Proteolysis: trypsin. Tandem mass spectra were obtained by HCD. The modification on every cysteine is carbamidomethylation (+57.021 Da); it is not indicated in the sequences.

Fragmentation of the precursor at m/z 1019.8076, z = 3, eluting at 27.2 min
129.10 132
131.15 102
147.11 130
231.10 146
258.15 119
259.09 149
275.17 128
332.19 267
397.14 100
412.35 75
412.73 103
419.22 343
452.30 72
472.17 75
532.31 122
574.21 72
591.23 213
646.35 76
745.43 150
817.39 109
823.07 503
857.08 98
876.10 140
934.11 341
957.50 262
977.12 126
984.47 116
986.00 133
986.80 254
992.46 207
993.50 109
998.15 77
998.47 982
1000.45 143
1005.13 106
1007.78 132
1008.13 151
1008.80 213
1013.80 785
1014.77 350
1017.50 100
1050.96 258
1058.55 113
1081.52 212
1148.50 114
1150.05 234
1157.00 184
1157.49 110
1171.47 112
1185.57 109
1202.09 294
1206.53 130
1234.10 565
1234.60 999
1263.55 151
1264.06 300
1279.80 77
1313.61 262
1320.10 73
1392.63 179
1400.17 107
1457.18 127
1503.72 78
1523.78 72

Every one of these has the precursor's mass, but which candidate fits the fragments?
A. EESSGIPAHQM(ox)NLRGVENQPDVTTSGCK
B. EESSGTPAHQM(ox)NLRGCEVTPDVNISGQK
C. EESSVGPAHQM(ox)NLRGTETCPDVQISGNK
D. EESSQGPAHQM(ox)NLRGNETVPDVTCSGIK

B fits best. Count the b and y ions that match: 4 for A, 25 for B, 9 for C and 3 for D.

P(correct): 99%
Interpreted peaks: 147.11 = y1, 275.17 = y2, 332.19 = y3, 419.22 = y4, 532.31 = y5, 646.35 = y6, 745.43 = y7, 957.50 = y9, 1058.55 = y10, 1503.72 = y14, 1017.50 = y18(2+), 1081.52 = y19(2+), 1150.05 = y20(2+), 1185.57 = y21(2+), 1234.10 = y22(2+), 1400.17 = y26(2+), 259.09 = b2, 591.23 = b6, 1171.47 = b11, 1000.45 = b18(2+), 1050.96 = b19(2+), 1157.00 = b21(2+), 1206.53 = b22(2+), 1263.55 = b23(2+), 1320.10 = b24(2+), 129.10 = y1-18, 258.15 = y2-17, 472.17 = b5-18, 1148.50 = b21-17(2+), 231.10 = a2, 998.47 = prec-64(3+), 1013.80 = prec-18(3+), 1234.60 = y22(2+) 13C